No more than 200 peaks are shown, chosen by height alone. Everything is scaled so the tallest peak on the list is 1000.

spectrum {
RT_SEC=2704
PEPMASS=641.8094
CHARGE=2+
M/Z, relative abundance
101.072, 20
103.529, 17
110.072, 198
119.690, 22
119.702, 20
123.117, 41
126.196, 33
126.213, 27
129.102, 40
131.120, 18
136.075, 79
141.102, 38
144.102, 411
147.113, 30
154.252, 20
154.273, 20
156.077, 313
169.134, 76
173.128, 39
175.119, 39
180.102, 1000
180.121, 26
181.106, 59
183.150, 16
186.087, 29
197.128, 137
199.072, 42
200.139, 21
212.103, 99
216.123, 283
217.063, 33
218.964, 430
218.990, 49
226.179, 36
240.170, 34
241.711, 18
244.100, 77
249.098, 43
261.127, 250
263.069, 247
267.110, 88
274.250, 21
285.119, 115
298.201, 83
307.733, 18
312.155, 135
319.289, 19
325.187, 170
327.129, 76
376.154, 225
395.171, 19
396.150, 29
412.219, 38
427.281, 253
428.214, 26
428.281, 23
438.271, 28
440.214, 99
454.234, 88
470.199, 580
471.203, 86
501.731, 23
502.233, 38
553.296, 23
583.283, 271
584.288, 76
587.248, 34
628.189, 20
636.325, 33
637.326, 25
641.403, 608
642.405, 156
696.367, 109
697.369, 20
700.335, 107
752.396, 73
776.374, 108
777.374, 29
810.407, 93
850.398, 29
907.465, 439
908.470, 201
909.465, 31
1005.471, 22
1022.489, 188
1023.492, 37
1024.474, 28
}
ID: IM(ox)DPNIIGQEH [almost certain, 99%]
Calculated monoisotopic mass: 1281.6023 Da
Precursor error: +1.5 ppm
Cleavages seen: 8 of 10
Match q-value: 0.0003
Neutral mass: 1281.604 Da
Peak annotations:
101.072  imm Q
110.072  imm H
156.077  y(1)
197.128  b(2)-64
261.127  b(2)
267.110  y(2)-18
285.119  y(2)
312.155  b(3)-64
325.187  int. PNI
327.129  int. DPN
376.154  b(3)
395.171  y(3)-18
396.150  y(3)-17
428.214  int. IGQE
438.271  int. PNII
440.214  int. DPNI
454.234  y(8)(2+)
470.199  y(4)
471.203  y(4)+i
583.283  y(5)
584.288  y(5)+i
587.248  b(5)
696.367  y(6)
697.369  y(6)+i
700.335  b(6)
810.407  y(7)
907.465  y(8)
908.470  y(8)+i
1005.471  y(9)-17
1022.489  y(9)
1023.492  y(9)+i

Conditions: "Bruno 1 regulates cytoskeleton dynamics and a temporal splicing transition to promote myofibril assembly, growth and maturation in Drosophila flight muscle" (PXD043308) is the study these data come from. Sample: Drosophila melanogaster. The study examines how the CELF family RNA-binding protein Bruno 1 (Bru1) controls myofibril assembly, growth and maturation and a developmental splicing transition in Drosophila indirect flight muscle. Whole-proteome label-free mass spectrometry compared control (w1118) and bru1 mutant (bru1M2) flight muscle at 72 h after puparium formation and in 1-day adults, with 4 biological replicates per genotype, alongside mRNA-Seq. The sample was digested using trypsin. Fragment spectra were generated by HCD and measured on Q Exactive HF.